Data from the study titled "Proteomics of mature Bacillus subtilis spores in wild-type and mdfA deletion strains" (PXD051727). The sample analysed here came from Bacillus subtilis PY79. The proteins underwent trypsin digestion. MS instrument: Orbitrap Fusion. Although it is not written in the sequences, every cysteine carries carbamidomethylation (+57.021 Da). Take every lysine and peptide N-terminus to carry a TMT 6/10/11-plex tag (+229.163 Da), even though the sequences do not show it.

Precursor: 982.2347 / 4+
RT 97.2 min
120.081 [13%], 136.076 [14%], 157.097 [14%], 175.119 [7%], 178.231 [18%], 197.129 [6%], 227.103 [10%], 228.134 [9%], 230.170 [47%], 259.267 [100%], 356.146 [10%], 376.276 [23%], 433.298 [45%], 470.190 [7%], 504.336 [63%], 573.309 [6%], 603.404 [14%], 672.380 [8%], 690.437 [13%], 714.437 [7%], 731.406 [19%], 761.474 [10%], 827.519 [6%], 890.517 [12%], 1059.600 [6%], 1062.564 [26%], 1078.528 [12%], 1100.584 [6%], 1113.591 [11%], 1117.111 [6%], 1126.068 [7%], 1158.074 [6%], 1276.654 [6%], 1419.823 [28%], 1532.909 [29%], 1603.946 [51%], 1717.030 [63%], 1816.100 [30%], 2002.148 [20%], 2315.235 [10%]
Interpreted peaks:
immonium F: 120.081
int. PE: 227.103
int. VAG: 228.134
intact tag: 230.170
int. PEE: 356.146
y1: 376.276
y2: 433.298
int. PEEN: 470.190
y3: 504.336
y4: 603.404
y5: 690.437
y6: 761.474
y7: 890.517
y9: 1062.564
y10: 1419.823
y11: 1532.909
y12: 1603.946
y13: 1717.030
y14: 1816.100
y16: 2002.148
Peptide: DCGIPEENCFIMDNGEVLALKGDEASVAGK
Confidence: 0.90
PTMs: only the fixed ones
Formula: C159[13C]12H276N39[15N]3O56S3
Calculated monoisotopic mass: 3924.9516 Da
Precursor mass error: -10.7 ppm
Explained intensity: 66%
Cleavages seen: 14 of 29
Protein: Ribonuclease J1 (rnjA, Q45493)
Protein positions: 405-434
Organism: Bacillus subtilis
Precursor neutral mass: 3924.910 Da
Specificity: one end was not made by the enzyme